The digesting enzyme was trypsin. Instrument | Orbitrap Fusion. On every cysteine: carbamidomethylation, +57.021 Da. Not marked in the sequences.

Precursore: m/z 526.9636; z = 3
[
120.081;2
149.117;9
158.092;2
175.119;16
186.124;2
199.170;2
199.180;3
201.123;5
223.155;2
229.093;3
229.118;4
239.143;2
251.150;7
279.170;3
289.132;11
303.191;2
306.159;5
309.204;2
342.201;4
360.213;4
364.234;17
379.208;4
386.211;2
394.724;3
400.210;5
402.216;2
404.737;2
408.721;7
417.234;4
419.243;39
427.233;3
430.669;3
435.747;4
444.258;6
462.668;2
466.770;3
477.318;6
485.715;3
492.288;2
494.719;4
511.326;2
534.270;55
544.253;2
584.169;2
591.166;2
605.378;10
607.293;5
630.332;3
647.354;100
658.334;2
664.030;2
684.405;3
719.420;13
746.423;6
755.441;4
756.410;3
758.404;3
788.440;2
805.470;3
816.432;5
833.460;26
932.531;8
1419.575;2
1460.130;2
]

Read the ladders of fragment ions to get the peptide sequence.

The precursor m/z of 526.9636 at charge 3+ translates to a neutral mass of 1577.869 Da.

Reading the y ions from the C-terminus, with water plus a proton (19.018) as the start:
y1 175.119: +156.101 = R
y2 306.159: +131.040 = M
y3 419.243: +113.084 = L/I
y4 534.270: +115.027 = D
y5 647.354: +113.084 = L/I
y6 746.423: +99.069 = V
Between the last y ion and the whole peptide (MH+): 832.45 = a stretch of undetermined residues

From a start of one proton (1.007), the b ions read from the N-terminal end:
b? 364.234: +363.227 = a stretch of undetermined residues
b? 477.318: +113.084 = L/I
b? 605.378: +128.060 = Q
b? 719.420: +114.042 = N
b? 833.460: +114.040 = N
b? 932.531: +99.071 = V

Partial sequence: [gap 363.227]LQNNVLDLMR. Each L may be isoleucine.

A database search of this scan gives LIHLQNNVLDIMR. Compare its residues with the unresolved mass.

LIH accounts for the 363.227 gap (calc. 363.227).
Calculated mass 1577.871 Da; observed 1577.869 Da.

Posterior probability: 0.99
Ions assigned:
158.092,y1-NH3
175.119,y1
199.180,a2
201.123,int LD-CO
223.155,int IH-CO
229.093,int NN
229.118,int LD
251.150,int IH
289.132,y2-NH3
303.191,b5++
306.159,y2
342.201,int LDI
360.213,b6++
364.234,b3
379.208,int HLQ
402.216,y3-NH3
408.721,b7-NH3++
417.234,b7++
419.243,y3
466.770,b8++
477.318,b4
534.270,y4
605.378,b5
630.332,y5-NH3
647.354,y5
719.420,b6
746.423,y6
805.470,a7
816.432,b7-NH3
833.460,b7
932.531,b8